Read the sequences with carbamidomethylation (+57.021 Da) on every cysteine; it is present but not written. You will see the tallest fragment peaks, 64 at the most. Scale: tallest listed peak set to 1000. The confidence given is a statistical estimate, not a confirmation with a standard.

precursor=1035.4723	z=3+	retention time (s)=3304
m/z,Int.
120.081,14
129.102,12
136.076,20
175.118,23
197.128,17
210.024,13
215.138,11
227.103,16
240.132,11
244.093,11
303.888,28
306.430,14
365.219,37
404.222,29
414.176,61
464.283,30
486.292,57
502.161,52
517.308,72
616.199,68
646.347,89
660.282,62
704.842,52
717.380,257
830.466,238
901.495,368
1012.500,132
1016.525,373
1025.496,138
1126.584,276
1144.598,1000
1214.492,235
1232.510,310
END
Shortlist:
1) EFHVM[+15.9949]ELESNPECDNIQDALAELTGAR | good
Chemical formula: C129H202N36O49S2
Theoretical neutral mass: 3103.3863 Da
Mass error: +2.8 ppm
Explained intensity: 85%
Bond coverage: 12 of 26
Protein match: Glutaredoxin domain-containing protein (PPAR00522_LOCUS8830, A0A7S0UUK5)
Order not shown by the fragments: E1-H3, V4-M5, E6-N10, P11-I16, T24-A26
Peaks accounted for: 120.081 F immonium, 175.118 y1+, 197.128 LT-H2O internal, 215.138 LT internal, 227.103 PE internal, 244.093 QD internal, 404.222 y4+, 414.176 b3+, 517.308 y5+, 616.199 PECDN internal, 646.347 y6+, 660.282 b5+, 717.380 y7+, 830.466 y8+, 901.495 y9+, 1016.525 y10+, 1126.584 y11-H2O+, 1144.598 y11+, 1214.492 b10-H2O+, 1232.510 b10+

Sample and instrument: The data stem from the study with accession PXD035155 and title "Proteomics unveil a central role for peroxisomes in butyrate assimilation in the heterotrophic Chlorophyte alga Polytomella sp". Species of origin: Polytomella sp. SAG 198.80. The sample: strain: SAG 198.80; material: cells; medium: HAP medium with acetate (1 gC/L); time: exponential growth phase. The proteins underwent trypsin digestion. The measurements were made on Q Exactive HF.